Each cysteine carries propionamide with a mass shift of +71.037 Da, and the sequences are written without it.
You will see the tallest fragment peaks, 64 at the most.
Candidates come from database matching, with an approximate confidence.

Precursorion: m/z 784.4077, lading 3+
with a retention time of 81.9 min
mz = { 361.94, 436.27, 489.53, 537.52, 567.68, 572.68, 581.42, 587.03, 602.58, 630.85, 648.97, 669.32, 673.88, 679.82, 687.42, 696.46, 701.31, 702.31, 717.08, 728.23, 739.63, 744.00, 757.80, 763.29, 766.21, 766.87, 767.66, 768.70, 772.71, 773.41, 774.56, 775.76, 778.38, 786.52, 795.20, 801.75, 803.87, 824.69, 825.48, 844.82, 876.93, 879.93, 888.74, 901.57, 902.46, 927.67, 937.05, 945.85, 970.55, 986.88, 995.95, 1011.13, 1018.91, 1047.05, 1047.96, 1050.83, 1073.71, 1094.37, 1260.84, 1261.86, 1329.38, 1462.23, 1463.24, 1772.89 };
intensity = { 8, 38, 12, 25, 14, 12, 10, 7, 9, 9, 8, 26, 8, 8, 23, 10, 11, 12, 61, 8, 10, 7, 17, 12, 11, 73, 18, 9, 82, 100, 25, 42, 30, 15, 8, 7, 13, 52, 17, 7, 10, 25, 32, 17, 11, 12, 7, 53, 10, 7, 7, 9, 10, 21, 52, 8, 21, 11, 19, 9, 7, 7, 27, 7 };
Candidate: QEGFNQTNPYVSN[+0.9840]GIVIVSRK [highly likely]
Modified residues: deamidation on N13
Error: +4.1 ppm
Cleavages seen: 12 of 20
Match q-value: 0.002
Source protein: Amino acid ABC transporter substrate-binding protein (CPZ25_001720, A0A4P9C3Y4)
Precursor neutral mass: 2350.201 Da
Order not fixed by the main ion series: Q1-E2, T7-N8, P9-Y10, S12-N13, G14-I15, V18-K21
Ions assigned:
436.27 → y8++
489.53 → y4+
537.52 → y10++
581.42 → b10-H2O++
587.03 → y11++
602.58 → y5+
630.85 → y17+++ or b11-H2O++
679.82 → y18+++
687.42 → b6-NH3+
701.31 → y6+
717.08 → y13++
778.38 → precursor-H2O+++
824.69 → y15++
888.74 → y16++
945.85 → y17++
1018.91 → y18++
1047.96 → y19++
1073.71 → y10+

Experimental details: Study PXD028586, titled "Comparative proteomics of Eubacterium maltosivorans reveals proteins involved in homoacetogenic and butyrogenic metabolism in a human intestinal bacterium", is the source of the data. Origin (species): Eubacterium maltosivorans. Sample conditions: material: cells; time: late exponential phase. The protein sample was treated with trypsin for digestion. Data were collected with CID fragmentation on LTQ Orbitrap. MS2 resolution: low (0.5 m/z tolerance).